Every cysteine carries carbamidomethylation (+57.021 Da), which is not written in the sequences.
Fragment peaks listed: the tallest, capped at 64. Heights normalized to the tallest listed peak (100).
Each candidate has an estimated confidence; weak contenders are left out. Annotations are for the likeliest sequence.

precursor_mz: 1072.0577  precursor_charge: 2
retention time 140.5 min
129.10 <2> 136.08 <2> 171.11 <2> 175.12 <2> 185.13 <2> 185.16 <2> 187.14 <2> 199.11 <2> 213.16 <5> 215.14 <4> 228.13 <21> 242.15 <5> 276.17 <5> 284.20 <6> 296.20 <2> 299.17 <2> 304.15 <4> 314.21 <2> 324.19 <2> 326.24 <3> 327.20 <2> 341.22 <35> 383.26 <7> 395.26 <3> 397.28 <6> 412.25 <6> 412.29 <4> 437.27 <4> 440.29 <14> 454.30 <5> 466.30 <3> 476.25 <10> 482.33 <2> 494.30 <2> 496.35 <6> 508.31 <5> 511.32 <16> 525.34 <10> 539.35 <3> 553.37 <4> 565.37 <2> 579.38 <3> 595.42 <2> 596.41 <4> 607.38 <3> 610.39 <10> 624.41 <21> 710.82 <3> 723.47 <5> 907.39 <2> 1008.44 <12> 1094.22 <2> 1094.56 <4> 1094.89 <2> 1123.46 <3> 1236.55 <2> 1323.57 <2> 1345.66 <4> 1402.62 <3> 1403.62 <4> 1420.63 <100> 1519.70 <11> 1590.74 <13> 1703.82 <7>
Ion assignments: none made
Top hit: none found
Observed mass: 2142.101 Da

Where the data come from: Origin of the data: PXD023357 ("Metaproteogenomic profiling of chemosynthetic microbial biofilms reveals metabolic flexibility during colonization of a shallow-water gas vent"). Proteolysis was carried out with trypsin.